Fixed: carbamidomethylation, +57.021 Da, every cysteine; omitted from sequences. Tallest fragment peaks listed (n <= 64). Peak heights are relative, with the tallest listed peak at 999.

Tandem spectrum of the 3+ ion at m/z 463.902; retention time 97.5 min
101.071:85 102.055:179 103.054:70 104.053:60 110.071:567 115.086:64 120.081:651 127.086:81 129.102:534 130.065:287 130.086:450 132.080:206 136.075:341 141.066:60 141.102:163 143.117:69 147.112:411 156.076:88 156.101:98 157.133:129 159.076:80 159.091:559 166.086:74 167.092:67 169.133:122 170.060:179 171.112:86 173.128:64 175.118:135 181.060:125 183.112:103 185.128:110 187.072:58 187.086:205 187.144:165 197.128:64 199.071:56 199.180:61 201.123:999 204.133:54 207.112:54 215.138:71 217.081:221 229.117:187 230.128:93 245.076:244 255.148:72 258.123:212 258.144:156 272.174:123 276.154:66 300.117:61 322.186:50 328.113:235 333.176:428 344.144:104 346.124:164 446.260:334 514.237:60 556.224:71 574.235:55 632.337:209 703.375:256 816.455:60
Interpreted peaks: y1 +K = 147.112; y2 +E = 276.154; y3 +G = 333.176; y3(2+) = 167.092; y4 +I = 446.260; y5 +W = 632.337; y6 +A = 703.375; y7 +L = 816.455; b2 +DI = 229.117; b3 +D = 344.144; b5 +ET = 574.235; y1-H2O = 129.102; y1-NH3 = 130.086; y2-H2O = 258.144; b5-H2O = 556.224; a2 = 201.123; int DET-H2O = 328.113; int DET = 346.124; immonium E = 102.055; immonium W = 159.091
Proposed peptides: {"DIDETLAWIGEK": "confident, 99%"}
Mods: none
Formula: C62H96N14O22
Calculated mass: 1388.6824 Da
Backbone bonds with an ion: 9 of 11
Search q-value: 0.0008
Protein match: BMA-SPC-1 (Bma-spc-1, A0A0H5S2L4)
Location: 280-291
Order not fixed by the main ion series: D1-I2, E4-T5

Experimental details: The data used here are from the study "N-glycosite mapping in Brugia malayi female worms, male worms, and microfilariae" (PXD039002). The sample material stems from Brugia malayi. Sample conditions: material: microfilariae; time: microfilariae; treatment: PNGase F deglycosylation in 18O water; extract: total tryptic peptides (no enrichment). Digestion enzyme: trypsin. Acquired on Q Exactive with HCD.